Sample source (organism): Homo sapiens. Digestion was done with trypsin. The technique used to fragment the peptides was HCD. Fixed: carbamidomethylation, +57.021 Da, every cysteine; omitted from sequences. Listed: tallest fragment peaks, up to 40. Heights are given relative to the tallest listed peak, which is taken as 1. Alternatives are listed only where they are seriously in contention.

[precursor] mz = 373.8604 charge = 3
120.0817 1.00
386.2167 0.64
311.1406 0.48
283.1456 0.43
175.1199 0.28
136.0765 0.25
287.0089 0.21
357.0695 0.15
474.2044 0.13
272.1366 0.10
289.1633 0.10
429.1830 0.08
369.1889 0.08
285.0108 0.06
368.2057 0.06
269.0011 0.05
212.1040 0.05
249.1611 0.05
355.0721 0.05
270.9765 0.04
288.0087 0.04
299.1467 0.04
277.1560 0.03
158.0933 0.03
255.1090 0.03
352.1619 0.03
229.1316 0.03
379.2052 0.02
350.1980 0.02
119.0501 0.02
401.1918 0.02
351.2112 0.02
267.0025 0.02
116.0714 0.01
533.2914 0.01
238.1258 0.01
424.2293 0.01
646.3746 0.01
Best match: YFYLFPNR (0.99)
Molecular formula: C57H74N12O12
Monoisotopic mass: 1118.5549 Da
Explained intensity: 80%
Cleavages seen: 6 of 7
Measured neutral mass: 1118.559 Da
Residues the ladder does not order: Y1-F2
Peak labels: 120.0817: immonium F, 386.2167: y3, 311.1406: b2, 283.1456: a2, 175.1199: y1, 136.0765: immonium Y, 474.2044: b3, 272.1366: y2-NH3, 289.1633: y2, 369.1889: y3-NH3, 368.2057: y3-H2O, 212.1040: int PN, 249.1611: int YL-CO, 277.1560: int YL, 158.0933: y1-NH3, 533.2914: y4, 646.3746: y5